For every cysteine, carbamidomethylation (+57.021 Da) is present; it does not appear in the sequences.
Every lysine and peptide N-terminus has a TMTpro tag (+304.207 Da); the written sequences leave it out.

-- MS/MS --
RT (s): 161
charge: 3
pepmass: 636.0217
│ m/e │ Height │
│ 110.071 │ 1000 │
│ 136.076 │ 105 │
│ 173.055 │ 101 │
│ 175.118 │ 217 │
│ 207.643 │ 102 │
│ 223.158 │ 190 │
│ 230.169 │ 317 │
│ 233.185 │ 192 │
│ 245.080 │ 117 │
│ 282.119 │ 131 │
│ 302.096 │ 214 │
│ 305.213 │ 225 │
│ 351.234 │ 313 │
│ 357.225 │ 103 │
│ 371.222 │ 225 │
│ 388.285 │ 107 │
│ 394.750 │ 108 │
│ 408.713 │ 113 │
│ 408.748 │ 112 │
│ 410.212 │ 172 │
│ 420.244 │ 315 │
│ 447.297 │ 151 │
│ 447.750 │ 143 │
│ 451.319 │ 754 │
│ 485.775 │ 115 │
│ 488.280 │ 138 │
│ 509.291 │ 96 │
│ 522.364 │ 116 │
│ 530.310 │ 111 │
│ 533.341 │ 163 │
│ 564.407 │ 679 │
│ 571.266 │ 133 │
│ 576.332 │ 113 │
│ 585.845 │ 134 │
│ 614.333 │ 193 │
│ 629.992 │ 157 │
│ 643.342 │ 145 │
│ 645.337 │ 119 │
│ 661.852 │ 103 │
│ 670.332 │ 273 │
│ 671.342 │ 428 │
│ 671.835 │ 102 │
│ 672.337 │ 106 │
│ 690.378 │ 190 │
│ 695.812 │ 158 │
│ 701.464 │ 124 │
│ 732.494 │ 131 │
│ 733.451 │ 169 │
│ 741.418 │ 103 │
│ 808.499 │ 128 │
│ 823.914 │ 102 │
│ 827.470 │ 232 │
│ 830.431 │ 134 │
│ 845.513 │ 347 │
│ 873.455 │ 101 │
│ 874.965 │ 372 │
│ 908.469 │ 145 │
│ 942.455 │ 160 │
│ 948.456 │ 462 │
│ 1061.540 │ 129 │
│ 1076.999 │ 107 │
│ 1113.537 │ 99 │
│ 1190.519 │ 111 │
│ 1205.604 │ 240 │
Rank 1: AAENEEIGSHIK
Conf.: almost certain
Elemental formula: C70[13C]14H138N18[15N]4O27 | Calculated mass: 1905.0453 Da | Error: -1.1 ppm | Matched intensity: 41% | Observed mass: 1905.043 Da | Residues the ladder does not order: A1-A2
Peaks accounted for: y(1) +K = 451.319, y(2) +I = 564.407, y(3) +H = 701.464, y(3)++ = 351.234, y(4)++ +S = 394.750, y(5) +G = 845.513, b(2) +AA = 447.297, b(3) +E = 576.332, b(4) +N = 690.378, b(6) +EE = 948.456, b(7) +I = 1061.540, b(9) +GS = 1205.604, b(10)++ +H = 671.835, internal-GSH = 282.119, imm H = 110.071, cleaved tag = 305.213, b(10)++ isotope = 672.337

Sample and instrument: Source organism: Homo sapiens. Proteins were subjected to digestion with trypsin. Which instrument and fragmentation? Orbitrap Astral and HCD.